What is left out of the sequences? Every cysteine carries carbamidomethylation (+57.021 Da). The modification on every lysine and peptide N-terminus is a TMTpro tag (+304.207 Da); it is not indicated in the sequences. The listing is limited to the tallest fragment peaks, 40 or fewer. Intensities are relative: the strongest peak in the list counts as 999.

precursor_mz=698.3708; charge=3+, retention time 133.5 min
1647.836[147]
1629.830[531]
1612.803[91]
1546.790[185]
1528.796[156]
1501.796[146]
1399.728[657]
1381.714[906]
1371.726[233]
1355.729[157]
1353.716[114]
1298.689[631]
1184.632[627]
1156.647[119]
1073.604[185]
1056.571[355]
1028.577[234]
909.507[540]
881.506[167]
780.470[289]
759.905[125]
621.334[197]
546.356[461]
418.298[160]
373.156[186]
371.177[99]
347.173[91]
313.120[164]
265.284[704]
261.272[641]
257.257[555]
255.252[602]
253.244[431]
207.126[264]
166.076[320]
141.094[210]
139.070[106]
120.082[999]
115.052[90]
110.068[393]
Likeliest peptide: LQPHEFQGGTFTISNL - 0.99
Mods: only the fixed ones; Monoisotopic mass: 2092.0914 Da; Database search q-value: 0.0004; Observed mass: 2092.091 Da; Order not fixed by the main ion series: P3-H4, I13-L16
Fragment assignments:
120.082 → Imm-F
418.298 → b1+
546.356 → b2+
621.334 → b8++
780.470 → b4+
909.507 → b5+
1028.577 → a6+
1056.571 → b6+
1156.647 → a7+
1184.632 → b7+
1298.689 → b9+
1371.726 → a10+
1381.714 → b10-H2O+
1399.728 → b10+
1528.796 → b11-H2O+
1546.790 → b11+
1629.830 → b12-H2O+
1647.836 → b12+

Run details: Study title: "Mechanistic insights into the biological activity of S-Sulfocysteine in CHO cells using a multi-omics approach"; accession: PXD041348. The biological material was derived from Cricetulus griseus. Conditions of this sample: run type: fraction series; strain: CHO-K1 GS; material: cells; extract: tryptic peptides, high pH reversed-phase fraction; fraction: fraction 3. The protein sample was treated with trypsin for digestion. For these measurements the instrument was timsTOF Pro.